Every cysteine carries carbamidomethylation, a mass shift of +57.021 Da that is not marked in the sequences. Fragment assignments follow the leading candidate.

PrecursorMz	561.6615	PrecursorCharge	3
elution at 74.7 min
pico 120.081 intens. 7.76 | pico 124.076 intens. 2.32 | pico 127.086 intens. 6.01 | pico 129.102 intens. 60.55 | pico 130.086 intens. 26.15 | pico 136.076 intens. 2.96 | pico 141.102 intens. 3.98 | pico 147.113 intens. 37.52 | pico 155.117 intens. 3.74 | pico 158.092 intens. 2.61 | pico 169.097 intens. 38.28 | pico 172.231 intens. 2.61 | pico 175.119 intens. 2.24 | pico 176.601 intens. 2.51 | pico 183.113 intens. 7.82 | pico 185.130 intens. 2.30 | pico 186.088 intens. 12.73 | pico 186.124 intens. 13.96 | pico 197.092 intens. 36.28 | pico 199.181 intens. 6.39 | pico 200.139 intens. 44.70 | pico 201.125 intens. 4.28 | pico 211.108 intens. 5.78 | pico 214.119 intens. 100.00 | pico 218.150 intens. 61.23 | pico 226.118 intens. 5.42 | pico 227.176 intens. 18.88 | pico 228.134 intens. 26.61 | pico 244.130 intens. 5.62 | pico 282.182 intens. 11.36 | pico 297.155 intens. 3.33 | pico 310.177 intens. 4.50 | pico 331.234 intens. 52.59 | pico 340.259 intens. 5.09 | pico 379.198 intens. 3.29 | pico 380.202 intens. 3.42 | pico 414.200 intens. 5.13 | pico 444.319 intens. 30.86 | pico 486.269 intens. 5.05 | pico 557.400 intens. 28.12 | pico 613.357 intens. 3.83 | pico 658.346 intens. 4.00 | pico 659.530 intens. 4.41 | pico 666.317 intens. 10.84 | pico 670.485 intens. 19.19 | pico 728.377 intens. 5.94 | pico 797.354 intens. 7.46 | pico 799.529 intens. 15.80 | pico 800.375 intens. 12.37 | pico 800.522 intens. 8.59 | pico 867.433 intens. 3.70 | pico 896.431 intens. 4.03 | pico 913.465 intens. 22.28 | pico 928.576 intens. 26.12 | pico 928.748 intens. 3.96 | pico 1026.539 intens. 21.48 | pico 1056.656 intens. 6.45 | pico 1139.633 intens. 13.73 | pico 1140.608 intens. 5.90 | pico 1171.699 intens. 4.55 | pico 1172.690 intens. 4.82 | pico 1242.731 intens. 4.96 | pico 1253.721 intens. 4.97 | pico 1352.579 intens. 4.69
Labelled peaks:
| m/z | ion |
|---|---|
| 147.113 | y1 +K |
| 218.150 | y2 +A |
| 331.234 | y3 +L |
| 444.319 | y4 +I |
| 557.400 | y5 +I |
| 670.485 | y6 +I |
| 799.529 | y7 +E |
| 928.576 | y8 +E |
| 1171.699 | y10 +DK |
| 1242.731 | y11 +A |
| 214.119 | b2 +VN |
| 129.102 | y1-18 |
| 130.086 | y1-17 |
| 200.139 | y2-18 |
| 201.125 | y2-17 |
| 613.357 | y11-17^2 |
| 197.092 | b2-17 |
| 310.177 | b3-17 |
| 186.124 | a2 |
| 158.092 | int NA-28 |
| 185.130 | int LA |
| 186.088 | int NA |
| 199.181 | int II-28 |
| 227.176 | int II |
| 228.134 | int NI |
| 244.130 | int DK |
| 340.259 | int III |
| 414.200 | int INAD |
Candidates, best first: {"VNINADKEEIIILAK": "99%"}
Monoisotopic mass: 1681.9614 Da
Error: +0.7 ppm
Matched intensity: 71%
Protein's organism: Helicobacter pylori
Precursor neutral mass: 1681.963 Da
Residues whose order the peaks leave open: V1-N2, I3-N4, D6-K7

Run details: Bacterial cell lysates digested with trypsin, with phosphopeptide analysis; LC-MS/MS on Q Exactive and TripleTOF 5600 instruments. Sample conditions: organism: Helicobacter pylori. Proteolysis was carried out with trypsin.